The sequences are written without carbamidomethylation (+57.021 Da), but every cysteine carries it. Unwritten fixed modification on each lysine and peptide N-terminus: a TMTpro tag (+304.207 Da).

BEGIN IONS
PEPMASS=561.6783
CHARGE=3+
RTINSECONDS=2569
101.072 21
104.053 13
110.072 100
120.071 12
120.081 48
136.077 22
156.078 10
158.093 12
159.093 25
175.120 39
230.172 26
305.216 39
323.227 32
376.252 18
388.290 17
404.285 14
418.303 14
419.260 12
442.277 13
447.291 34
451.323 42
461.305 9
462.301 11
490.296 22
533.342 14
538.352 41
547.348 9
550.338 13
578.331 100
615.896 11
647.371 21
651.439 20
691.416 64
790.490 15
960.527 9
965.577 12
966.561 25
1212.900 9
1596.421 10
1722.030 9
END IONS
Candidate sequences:
1. AAMIVNQLSK (prob. 0.99)
PTMs: only the fixed ones
Chemical formula: C62[13C]14H133N15[15N]4O20S
Theoretical neutral mass: 1682.0046 Da
Matched intensity: 42%
Cleavages seen: 8 of 9
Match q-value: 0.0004
Source protein: Junction plakoglobin (Jup, Q02257)
Fragment ions:
451.32 → y1
538.35 → y2
651.44 → y3
376.25 → b1
447.29 → b2
578.33 → b3
691.42 → b4
790.49 → b5
550.34 → a3
101.07 → immonium Q
104.05 → immonium M
305.22 → intact tag

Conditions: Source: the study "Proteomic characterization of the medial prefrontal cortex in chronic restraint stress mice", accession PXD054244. Organism of origin: Mus musculus. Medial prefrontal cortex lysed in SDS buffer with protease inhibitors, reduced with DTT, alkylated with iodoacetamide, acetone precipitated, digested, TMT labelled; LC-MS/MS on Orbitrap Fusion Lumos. The sample: material: medial prefrontal cortex. The digestion used trypsin. The peptides were measured on Orbitrap Fusion Lumos.